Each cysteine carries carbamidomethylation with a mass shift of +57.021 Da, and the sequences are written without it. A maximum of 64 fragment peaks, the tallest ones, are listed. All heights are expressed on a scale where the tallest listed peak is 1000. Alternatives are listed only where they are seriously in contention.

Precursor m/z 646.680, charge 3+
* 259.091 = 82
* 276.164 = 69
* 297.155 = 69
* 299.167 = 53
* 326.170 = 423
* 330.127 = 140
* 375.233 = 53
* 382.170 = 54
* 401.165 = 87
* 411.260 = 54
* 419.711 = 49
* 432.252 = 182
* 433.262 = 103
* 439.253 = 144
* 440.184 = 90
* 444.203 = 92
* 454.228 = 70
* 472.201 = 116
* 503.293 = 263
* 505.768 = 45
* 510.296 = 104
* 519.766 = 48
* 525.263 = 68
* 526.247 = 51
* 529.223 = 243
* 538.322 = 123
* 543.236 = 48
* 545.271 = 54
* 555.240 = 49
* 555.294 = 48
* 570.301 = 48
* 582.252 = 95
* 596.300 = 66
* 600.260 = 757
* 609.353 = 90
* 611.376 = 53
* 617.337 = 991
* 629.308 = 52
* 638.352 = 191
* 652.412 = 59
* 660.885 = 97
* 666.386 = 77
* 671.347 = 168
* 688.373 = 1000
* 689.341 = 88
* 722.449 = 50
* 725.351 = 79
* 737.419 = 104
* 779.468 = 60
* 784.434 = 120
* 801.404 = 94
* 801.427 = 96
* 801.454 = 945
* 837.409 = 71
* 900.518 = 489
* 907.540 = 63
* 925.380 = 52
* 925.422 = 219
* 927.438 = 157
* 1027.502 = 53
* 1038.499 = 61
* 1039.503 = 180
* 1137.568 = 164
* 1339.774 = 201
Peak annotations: 688.373 (y7+), 617.337 (y6+), 801.454 (y8+), 600.260 (b7+), 900.518 (y9+), 326.170 (internal-PLD), 503.293 (y5+), 529.223 (b6+), 925.422 (b10+), 432.252 (y4+), 671.347 (y7-NH3+), 1137.568 (b12+), 439.253 (internal-PLDI), 330.127 (b3+), 538.322 (internal-PLDIV), 784.434 (y8-NH3+), 472.201 (b5+), 660.885 (y13-H2O++), 582.252 (b7-H2O+), 401.165 (b4+), 259.091 (internal-EE), 276.164 (y2+), 297.155 (internal-AGAP), 1038.499 (b11+), 299.167 (internal-IAN), 375.233 (y3+)
Assignment: AEEAAGAPLDIVIANAGVTR, firm
Explained intensity: 70%; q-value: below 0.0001; Source protein: 3-oxoacyl-[acyl-carrier-protein] reductase (CCNA_01747, A0A0H3C8Q3)

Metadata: Sample organism: Caulobacter vibrioides NA1000. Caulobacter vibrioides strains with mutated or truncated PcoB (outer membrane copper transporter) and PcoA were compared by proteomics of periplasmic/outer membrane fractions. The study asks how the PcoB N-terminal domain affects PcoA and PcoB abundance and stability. The sample: strain: NA1000; medium: PYE. Digested with trypsin. The experiment used timsTOF Pro as its mass spectrometer.